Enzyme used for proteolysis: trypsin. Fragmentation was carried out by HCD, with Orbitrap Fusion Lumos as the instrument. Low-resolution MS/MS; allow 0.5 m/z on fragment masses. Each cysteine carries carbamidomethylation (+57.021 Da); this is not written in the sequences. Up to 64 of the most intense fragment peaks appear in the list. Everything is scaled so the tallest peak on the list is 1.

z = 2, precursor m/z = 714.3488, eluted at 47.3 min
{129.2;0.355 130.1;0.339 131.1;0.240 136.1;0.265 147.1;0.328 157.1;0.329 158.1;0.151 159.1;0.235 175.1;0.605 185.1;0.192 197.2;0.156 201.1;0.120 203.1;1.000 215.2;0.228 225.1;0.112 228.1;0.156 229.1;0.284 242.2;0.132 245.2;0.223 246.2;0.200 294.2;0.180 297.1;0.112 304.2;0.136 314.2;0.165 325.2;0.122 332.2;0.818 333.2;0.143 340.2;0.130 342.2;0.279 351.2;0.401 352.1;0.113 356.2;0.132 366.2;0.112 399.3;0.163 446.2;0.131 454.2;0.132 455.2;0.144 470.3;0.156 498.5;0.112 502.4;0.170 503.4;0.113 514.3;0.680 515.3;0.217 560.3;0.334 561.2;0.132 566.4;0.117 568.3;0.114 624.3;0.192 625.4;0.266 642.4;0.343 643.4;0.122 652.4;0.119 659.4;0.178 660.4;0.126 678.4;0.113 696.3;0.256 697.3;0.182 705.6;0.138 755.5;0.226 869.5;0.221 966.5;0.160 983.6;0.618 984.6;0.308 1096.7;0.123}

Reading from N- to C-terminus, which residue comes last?
That is lysine (K).

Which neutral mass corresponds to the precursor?
Neutral mass: 1426.683 Da; formula: (m/z − 1.00728) × 2.

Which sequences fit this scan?
SDEINNLQYGFK 0.99

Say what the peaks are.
{"129.2": "y(1)-H2O+", "136.1": "imm(Y)", "147.1": "y(1)+", "175.1": "a(2)+", "185.1": "b(2)-H2O+", "203.1": "b(2)+", "294.2": "y(2)+", "304.2": "a(3)+", "314.2": "b(3)-H2O+", "332.2": "b(3)+", "351.2": "y(3)+", "352.1": "y(3)+ isotope", "514.3": "y(4)+", "515.3": "y(4)+ isotope", "624.3": "y(5)-H2O+", "625.4": "y(5)-NH3+", "642.4": "y(5)+", "643.4": "y(5)+ isotope", "705.6": "precursor-H2O++", "755.5": "y(6)+", "869.5": "y(7)+", "966.5": "y(8)-NH3+", "983.6": "y(8)+", "984.6": "y(8)+ isotope", "1096.7": "y(9)+"}

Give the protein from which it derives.
Dynein heavy chain, putative (Tb03.27F10.490, Q57WX6), residues 1206 to 1217.

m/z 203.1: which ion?
Identity of m/z 203.1: b(2)+ - the first 2 residues (SD), charge 1+.